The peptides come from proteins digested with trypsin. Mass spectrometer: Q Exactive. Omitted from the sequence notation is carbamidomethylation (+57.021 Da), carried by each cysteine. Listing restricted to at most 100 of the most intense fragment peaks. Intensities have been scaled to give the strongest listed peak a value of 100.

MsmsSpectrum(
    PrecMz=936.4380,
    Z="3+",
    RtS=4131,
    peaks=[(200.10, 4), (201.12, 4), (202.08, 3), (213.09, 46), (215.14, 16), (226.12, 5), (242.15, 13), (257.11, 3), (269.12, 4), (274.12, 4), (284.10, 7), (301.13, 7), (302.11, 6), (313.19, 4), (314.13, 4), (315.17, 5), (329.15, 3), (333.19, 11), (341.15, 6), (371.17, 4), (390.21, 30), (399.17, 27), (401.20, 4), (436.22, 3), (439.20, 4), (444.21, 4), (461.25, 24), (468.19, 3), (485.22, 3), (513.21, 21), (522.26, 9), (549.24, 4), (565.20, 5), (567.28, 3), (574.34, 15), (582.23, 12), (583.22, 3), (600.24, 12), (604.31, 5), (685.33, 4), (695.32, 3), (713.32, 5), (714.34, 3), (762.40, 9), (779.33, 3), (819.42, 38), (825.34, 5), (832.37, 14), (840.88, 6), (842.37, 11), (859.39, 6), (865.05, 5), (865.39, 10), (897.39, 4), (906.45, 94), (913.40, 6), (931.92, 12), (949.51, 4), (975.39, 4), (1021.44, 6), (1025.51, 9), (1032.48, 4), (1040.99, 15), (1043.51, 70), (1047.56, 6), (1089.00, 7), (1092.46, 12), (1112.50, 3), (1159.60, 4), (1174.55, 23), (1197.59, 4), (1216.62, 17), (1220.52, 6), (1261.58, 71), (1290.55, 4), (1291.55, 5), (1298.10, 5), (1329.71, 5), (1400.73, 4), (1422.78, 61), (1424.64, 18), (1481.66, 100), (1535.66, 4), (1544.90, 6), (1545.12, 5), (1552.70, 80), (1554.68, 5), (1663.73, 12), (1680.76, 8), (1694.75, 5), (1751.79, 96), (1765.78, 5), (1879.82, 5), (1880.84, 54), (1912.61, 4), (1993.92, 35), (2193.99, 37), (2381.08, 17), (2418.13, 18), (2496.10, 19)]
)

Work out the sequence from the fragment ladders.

Charge 3+ and m/z 936.4380 put the neutral mass of the precursor at 2806.292 Da.

y series, C-terminal residue first, counted from water plus a proton (19.018):
y2 333.19: +314.17 = a gap that fits K + W (order open)
y3 390.21: +57.02 = G
y4 461.25: +71.04 = A
y5 574.34: +113.09 = L/I
y7 762.40: +188.06 = a gap that fits G + M, or S + T (order open)
y8 819.42: +57.02 = G
y9 906.45: +87.03 = S
y10 1043.51: +137.06 = H
y11 1174.55: +131.04 = M
y12 1261.58: +87.03 = S
y13 1424.64: +163.06 = Y
y14 1481.66: +57.02 = G
y15 1552.70: +71.04 = A
y16 1680.76: +128.06 = Q
y17 1751.79: +71.03 = A
y18 1880.84: +129.05 = E
y19 1993.92: +113.08 = L/I
y 2381.08: +387.16 = residues left unassigned
y 2496.10: +115.02 = D
From the final y ion to the full peptide (MH+): 311.20 = residues left unassigned

These steps get as far as [311.20]D[387.16]LEAQAGYSMHSG[188.06]LAG[314.17], leaving the gaps open. L is written for L/I.

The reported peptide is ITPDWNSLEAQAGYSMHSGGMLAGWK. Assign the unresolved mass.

ITP weighs 311.185, for the gap of 311.20.
WNS weighs 387.154, for the gap of 387.16.
GM weighs 188.062, for the gap of 188.06.
WK weighs 314.174, for the gap of 314.17.
Calculated mass 2806.284 Da; observed 2806.292 Da.

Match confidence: 99%
Explained peaks: 333.19 y2; 390.21 y3; 461.25 y4; 574.34 y5; 762.40 y7; 819.42 y8; 906.45 y9; 1043.51 y10; 522.26 y10^2+; 1174.55 y11; 1261.58 y12; 1424.64 y13; 1481.66 y14; 1552.70 y15; 1680.76 y16; 840.88 y16^2+; 1751.79 y17; 1880.84 y18; 1993.92 y19; 1040.99 y20^2+; 2381.08 y22; 2496.10 y23; 215.14 b2; 1025.51 y10-18; 1535.66 y15-17; 1663.73 y16-17; 832.37 y16-17^2+; 931.92 y18-18^2+; 1032.48 y20-17^2+; 1089.00 y21-18^2+; 200.10 int AQ; 201.12 int SL; 202.08 int NS; 213.09 int PD; 242.15 int LAG; 274.12 int DW-28; 301.13 int WN; 302.11 int DW; 314.13 int TPD; 315.17 int NSL; 329.15 int EAQ; 399.17 int PDW; 401.20 int SLEA; 444.21 int NSLE; 513.21 int PDWN; 600.24 int PDWNS; 713.32 int PDWNSL